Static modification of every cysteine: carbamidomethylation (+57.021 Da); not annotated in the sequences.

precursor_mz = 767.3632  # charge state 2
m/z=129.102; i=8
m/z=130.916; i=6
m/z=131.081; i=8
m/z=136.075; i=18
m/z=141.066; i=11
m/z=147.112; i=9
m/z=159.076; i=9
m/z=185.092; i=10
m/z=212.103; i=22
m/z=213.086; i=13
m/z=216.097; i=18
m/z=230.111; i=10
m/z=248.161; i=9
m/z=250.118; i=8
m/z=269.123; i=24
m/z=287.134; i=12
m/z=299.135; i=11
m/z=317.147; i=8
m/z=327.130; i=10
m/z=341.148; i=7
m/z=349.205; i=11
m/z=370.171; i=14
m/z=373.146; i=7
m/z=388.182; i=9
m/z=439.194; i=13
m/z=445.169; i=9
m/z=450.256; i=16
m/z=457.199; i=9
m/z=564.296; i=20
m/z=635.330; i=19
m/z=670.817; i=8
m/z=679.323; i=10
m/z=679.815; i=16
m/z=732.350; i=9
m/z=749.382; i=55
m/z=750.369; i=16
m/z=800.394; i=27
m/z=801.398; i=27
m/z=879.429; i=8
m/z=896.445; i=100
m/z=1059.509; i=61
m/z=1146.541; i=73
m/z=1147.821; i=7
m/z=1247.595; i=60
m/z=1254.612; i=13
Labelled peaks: 896.445 -> y(8), 1146.541 -> y(10), 1059.509 -> y(9), 1247.595 -> y(11), 749.382 -> y(7), 269.123 -> b(3)-H2O, 212.103 -> internal QT-H2O, 564.296 -> y(5), 635.330 -> y(6), 216.097 -> internal SQ, 136.075 -> imm. Y, 679.815 -> y(12)-NH3++, 450.256 -> y(4), 370.171 -> b(4)-H2O, 287.134 -> b(3), 349.205 -> y(3), 141.066 -> b(2)-H2O, 299.135 -> internal SQT-H2O, 679.323 -> y(12)-H2O++, 230.111 -> internal QT, 388.182 -> b(4), 248.161 -> y(2), 159.076 -> b(2), 732.350 -> y(7)-NH3, 147.112 -> y(1), 457.199 -> b(5)-H2O, 129.102 -> y(1)-H2O, 131.081 -> a(2), 879.429 -> y(8)-NH3, 317.147 -> internal SQT
Possible sequences:
  ASQTSYFNANTTTK [0.99]
Modifications: none; Elemental formula: C65H100N18O25; Calculated monoisotopic mass: 1532.7107 Da; Error: +0.7 ppm; Share of listed intensity explained: 79%; Bonds covered: 12 of 13; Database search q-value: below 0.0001; Source protein: Two-component response regulator (BATR1942_09440, A0ABM5LYA2); Measured neutral mass: 1532.712 Da

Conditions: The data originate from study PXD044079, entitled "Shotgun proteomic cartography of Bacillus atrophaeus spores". The origin of the sample is Bacillus atrophaeus ATCC 9372. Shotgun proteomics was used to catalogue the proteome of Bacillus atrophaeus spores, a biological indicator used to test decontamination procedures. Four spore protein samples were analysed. The proteins had been digested by trypsin. Instrument: Q Exactive HF.